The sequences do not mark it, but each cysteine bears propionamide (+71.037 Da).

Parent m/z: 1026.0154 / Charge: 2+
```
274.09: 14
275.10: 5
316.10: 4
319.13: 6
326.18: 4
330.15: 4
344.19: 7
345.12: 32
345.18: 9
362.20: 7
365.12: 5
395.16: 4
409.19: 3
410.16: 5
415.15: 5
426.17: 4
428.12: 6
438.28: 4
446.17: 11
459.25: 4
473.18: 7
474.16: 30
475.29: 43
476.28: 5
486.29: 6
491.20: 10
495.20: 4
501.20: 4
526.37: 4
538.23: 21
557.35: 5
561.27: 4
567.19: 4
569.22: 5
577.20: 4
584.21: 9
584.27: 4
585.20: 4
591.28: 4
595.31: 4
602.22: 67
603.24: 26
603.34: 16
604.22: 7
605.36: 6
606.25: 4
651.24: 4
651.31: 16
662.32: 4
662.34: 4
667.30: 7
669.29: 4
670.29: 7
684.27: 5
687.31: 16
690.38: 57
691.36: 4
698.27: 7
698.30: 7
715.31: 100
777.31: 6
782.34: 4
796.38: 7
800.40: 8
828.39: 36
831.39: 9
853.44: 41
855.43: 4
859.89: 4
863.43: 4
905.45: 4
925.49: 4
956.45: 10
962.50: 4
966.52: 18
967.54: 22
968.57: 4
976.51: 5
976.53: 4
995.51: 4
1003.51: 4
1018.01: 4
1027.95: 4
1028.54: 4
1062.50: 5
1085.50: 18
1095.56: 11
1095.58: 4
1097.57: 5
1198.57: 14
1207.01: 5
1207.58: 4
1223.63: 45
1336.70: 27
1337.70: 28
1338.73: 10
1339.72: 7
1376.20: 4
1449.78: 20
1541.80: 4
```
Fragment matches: 274.09: b2, 344.19: y3-H2O, 345.12: b3, 345.18: y3-NH3, 362.20: y3, 446.17: a4, 474.16: b4, 475.29: y4, 584.21: b5-H2O, 585.20: b5-NH3, 602.22: b5, 603.34: y5, 687.31: a6, 690.38: y6, 698.27: b6-NH3, 715.31: b6, 800.40: a7, 828.39: b7, 853.44: y7, 956.45: b8, 966.52: y8, 1085.50: b9, 1095.56: y9, 1198.57: b10, 1223.63: y10, 1336.70: y11, 1337.70: y11 13C, 1449.78: y12
Possible sequences:
#1 [Formyl]-NMAEQIIQEIYSQIQSK | 0.90
PTMs: formylation on the N-terminus | Monoisotopic mass: 2050.0041 Da | Precursor error: +5.9 ppm | Explained intensity: 63% | Bonds covered: 13 of 16 | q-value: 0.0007 | Neutral mass: 2050.016 Da | Stretches of unproven order: N1-M2, Q15-K17

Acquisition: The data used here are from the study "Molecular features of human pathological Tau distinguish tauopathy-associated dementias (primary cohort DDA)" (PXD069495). The biological material was derived from Homo sapiens. Sample conditions: material: cerebral cortex; clinical group: chronic traumatic encephalopathy; extract: sarkosyl-insoluble fraction. The protease here was trypsin. The instrument used was timsTOF Pro.